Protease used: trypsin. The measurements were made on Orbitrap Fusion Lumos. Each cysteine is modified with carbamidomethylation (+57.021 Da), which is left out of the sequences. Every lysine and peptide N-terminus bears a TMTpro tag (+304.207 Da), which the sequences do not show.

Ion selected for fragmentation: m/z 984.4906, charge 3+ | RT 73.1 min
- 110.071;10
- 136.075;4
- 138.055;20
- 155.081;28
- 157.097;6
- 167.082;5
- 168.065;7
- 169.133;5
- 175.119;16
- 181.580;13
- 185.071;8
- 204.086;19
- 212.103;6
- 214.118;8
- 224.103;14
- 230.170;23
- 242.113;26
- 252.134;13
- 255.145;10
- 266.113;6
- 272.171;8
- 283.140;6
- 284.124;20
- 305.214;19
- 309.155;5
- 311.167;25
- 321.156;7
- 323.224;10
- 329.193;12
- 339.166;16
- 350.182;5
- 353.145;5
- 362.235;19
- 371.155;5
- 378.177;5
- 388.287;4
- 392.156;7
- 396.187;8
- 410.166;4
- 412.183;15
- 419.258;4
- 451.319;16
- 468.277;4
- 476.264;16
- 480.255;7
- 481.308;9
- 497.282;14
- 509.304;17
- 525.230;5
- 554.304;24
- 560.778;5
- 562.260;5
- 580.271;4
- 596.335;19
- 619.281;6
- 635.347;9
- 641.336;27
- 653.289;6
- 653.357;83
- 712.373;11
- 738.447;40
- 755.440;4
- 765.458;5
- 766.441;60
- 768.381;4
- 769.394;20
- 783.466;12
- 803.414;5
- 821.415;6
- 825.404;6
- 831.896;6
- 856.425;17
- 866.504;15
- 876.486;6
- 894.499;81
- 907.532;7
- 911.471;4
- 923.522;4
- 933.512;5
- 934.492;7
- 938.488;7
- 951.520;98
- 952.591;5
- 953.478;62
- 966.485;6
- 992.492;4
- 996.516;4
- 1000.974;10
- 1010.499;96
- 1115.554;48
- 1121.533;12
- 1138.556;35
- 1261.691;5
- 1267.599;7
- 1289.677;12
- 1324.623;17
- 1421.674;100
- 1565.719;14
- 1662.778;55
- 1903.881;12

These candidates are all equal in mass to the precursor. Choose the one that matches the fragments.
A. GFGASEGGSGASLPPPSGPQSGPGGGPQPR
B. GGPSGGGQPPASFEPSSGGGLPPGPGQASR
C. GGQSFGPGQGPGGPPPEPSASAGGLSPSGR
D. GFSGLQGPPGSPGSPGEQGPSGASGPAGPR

D.

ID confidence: 99%
Assigned peaks: 1421.674 is y16+; 951.520 is b7+; 1010.499 is y12+; 653.357 is b4+; 894.499 is b6+; 953.478 is y11+; 766.441 is b5+; 1662.778 is y19+; 738.447 is a5+; 1138.556 is y13+; 155.081 is int(GP); 641.336 is y7+; 242.113 is int(PGS); 554.304 is y6+; 284.124 is int(PGE); 769.394 is y9+; 596.335 is b3+; 305.214 is cleaved tag; 362.235 is b1+; 1324.623 is y15+; 509.304 is b2+; 856.425 is y10+; 339.166 is int(PPGS); 175.119 is y1+; 866.504 is a6+; 412.183 is int(PGEQ); 224.103 is int(PGS-H2O); 497.282 is y5+; 1565.719 is y18+; 252.134 is int(GPP); 1903.881 is y22+; 1121.533 is y13-NH3+; 329.193 is y3+; 1289.677 is b11+; 712.373 is y8+; 1000.974 is y23++; 255.145 is y2-NH3+; 635.347 is b4-H2O+; 481.308 is a2+; 396.187 is int(PGSPG); 272.171 is y2+; 934.492 is b7-NH3+; 1267.599 is y14+; 480.255 is y5-NH3+; 266.113 is int(PGE-H2O); 876.486 is b6-H2O+; 283.140 is int(QGP); 831.896 is y19++; 1261.691 is a11+; 309.155 is int(GPPG); 525.230 is int(PGSPGE); 560.778 is y13-H2O++; 371.155 is int(SPGE); 933.512 is b7-H2O+; 992.492 is y12-H2O+; 923.522 is a7+